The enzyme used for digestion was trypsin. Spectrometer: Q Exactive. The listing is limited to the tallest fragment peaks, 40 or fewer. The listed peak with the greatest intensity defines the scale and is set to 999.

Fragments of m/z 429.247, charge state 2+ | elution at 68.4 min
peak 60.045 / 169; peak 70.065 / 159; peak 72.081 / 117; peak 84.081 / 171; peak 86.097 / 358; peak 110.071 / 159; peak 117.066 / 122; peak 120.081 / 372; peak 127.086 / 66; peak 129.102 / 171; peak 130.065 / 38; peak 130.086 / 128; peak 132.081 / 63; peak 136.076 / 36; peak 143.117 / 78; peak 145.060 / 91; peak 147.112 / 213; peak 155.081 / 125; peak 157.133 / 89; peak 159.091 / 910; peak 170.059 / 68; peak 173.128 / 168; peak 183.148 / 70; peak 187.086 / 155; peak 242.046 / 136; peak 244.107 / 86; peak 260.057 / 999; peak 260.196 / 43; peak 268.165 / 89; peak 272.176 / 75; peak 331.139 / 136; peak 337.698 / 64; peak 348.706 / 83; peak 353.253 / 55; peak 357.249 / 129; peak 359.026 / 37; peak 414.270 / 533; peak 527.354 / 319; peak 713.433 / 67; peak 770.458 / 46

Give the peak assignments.
147.112 y(1) +K; 260.196 y(2) +I; 357.249 y(3) +P; 414.270 y(4) +G; 527.354 y(5) +I; 713.433 y(6) +W; 770.458 y(7) +G; 145.060 b(2) +SG; 331.139 b(3) +W; 129.102 y(1)-H2O; 130.086 y(1)-NH3; 348.706 y(6)-NH3++; 60.045 a(1); 117.066 a(2); 127.086 internal GP-CO; 155.081 internal GP; 244.107 internal GW; 268.165 internal IGP; 70.065 immonium P; 84.081 immonium K-NH3; 86.097 immonium L/I; 159.091 immonium W

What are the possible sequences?
SGWIGPIK
Conf.: 0.99
Also possible: none found

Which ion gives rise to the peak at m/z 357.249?
The peak at m/z 357.249 is the ion y(3), which here means the last 3 residues (PIK), charge 1+.

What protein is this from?
NCAM (MEDL_59766, A0A8S3V2J9), residues 204 to 211; number of other genes with the same peptide: 1.